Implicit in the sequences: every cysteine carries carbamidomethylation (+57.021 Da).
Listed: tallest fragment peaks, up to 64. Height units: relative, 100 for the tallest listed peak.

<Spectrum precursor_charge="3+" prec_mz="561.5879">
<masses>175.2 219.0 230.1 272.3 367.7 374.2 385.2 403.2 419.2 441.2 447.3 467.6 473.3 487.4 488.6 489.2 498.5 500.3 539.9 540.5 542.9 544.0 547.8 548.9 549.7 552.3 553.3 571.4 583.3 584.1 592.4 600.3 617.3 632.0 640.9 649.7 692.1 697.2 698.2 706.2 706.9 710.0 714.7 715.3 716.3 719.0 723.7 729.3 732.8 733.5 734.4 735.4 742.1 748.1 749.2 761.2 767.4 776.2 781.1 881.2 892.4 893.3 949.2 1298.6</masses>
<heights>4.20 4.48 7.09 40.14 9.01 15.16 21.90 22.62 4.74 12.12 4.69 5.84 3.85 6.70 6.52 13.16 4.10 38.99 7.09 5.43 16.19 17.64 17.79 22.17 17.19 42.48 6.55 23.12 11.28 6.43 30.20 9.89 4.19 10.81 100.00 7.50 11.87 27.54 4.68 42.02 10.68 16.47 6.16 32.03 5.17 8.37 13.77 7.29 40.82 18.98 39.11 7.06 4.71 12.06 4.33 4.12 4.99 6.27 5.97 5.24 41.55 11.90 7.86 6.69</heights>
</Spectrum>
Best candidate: MSPSPSQSM(ox)YADIPR
Estimated confidence: confident
Modified residues: oxidation on M9 | Formula: C70H111N19O25S2 | Explained intensity: 57% | Backbone bonds with an ion: 10 of 14 | Neutral mass: 1681.742 Da
Peak annotations:
  175.2 y1
  219.0 b2
  272.3 y2
  367.7 y6^2
  385.2 b4-H2O or y3
  403.2 b4
  441.2 y7^2
  500.3 y4 or b5
  539.9 y9-H2O^2
  547.8 b10-H2O^2
  548.9 y9^2
  571.4 y5
  583.3 b11-H2O^2 or y10-H2O^2
  592.4 y10^2 or b11^2
  632.0 y11-H2O^2
  640.9 y11^2
  649.7 b12^2
  706.2 b13^2
  715.3 b7
  716.3 b7 13C
  732.8 y13^2
  734.4 y6
  735.4 y6 13C
  767.4 y14-H2O^2
  1298.6 b12

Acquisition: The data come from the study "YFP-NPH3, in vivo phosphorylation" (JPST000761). In terms of species, the sample is from Arabidopsis thaliana. The study maps in vivo phosphorylation sites of the phototropism signalling protein NPH3 in Arabidopsis. YFP-tagged NPH3 was immunoprecipitated from transgenic plants, apparently kept in darkness or exposed to blue light, and analysed by LC-MS/MS. Sample conditions: genotype: transgenic YFP-NPH3; extract: GFP-Trap immunoprecipitate. Digestion was done with trypsin. The instrument was LTQ Orbitrap. Fragments were measured at unit resolution, so match them within 0.5 m/z.